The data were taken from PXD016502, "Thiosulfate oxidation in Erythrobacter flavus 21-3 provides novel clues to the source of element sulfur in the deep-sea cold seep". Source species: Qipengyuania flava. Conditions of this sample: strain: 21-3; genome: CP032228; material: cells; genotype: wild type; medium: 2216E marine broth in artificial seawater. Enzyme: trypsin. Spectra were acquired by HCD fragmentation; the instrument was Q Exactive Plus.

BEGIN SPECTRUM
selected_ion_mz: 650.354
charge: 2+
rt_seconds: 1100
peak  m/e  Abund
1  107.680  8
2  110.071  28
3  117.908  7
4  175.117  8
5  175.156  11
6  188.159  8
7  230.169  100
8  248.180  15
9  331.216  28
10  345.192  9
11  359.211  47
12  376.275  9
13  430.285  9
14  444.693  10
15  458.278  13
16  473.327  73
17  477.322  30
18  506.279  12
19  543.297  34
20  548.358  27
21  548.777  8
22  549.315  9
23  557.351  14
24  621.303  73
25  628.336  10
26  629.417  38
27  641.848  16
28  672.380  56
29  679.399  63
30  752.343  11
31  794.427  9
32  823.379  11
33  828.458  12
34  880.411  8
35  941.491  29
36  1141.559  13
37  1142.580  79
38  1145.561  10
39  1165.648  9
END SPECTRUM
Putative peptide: [TMT6plex]-EFDMATK[TMT6plex]
Probability: 0.99
PTMs: a TMT 6/10/11-plex tag on the N-terminus and a TMT 6/10/11-plex tag on K7; Chemical formula: C52[13C]8H96N10[15N]2O17S; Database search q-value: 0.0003; Observed mass: 1298.693 Da; Order not shown by the fragments: none
Peaks accounted for: 230.169 is whole tag, 331.216 is a1+, 359.211 is b1+, 376.275 is y1+, 477.322 is y2+, 506.279 is b2+, 548.358 is y3+, 621.303 is b3+, 679.399 is y4+, 752.343 is b4+, 794.427 is y5+, 823.379 is b5+, 941.491 is y6+